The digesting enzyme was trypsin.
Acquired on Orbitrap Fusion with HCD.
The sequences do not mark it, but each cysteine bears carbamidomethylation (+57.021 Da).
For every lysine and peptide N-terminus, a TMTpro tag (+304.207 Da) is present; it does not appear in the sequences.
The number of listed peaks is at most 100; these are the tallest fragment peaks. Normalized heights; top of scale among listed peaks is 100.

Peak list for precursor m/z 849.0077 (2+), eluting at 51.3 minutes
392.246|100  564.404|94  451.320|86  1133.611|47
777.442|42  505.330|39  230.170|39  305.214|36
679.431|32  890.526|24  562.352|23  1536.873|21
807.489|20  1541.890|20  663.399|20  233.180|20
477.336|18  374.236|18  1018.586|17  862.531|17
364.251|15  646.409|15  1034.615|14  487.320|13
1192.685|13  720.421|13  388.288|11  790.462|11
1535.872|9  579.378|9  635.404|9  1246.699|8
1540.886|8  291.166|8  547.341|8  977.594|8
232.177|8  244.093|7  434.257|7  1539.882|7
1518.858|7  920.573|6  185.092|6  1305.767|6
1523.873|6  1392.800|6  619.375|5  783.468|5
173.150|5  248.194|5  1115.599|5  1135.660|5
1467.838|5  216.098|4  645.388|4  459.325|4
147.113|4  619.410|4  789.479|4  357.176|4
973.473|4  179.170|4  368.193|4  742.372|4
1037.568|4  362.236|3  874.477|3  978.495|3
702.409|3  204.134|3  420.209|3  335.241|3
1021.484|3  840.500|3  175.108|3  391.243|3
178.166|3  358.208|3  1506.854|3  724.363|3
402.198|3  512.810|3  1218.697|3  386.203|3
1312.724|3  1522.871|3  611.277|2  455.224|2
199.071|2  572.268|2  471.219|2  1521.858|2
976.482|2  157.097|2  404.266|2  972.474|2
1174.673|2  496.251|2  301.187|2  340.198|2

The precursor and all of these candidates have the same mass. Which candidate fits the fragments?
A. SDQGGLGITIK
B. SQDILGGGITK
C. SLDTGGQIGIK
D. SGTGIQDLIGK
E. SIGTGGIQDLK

Candidate E.

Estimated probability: 0.99
Fragment assignments: [(451.320, "y_1"), (564.404, "y_2"), (679.431, "y_3"), (807.489, "y_4"), (920.573, "y_5"), (977.594, "y_6"), (1034.615, "y_7"), (1135.660, "y_8"), (1192.685, "y_9"), (1305.767, "y_10"), (392.246, "b_1"), (505.330, "b_2"), (562.352, "b_3"), (663.399, "b_4"), (720.421, "b_5"), (777.442, "b_6"), (890.526, "b_7"), (1018.586, "b_8"), (1133.611, "b_9"), (1246.699, "b_10"), (789.479, "y_4-H2O"), (790.462, "y_4-NH3"), (1174.673, "y_9-H2O"), (487.320, "b_2-H2O"), (645.388, "b_4-H2O"), (702.409, "b_5-H2O"), (1115.599, "b_9-H2O"), (364.251, "a_1"), (477.336, "a_2"), (635.404, "a_4"), (862.531, "a_7"), (1218.697, "a_10"), (840.500, "parent-NH3^2+"), (216.098, "int(GTG)"), (244.093, "int(QD)"), (357.176, "int(IQD)"), (305.214, "cleaved tag")]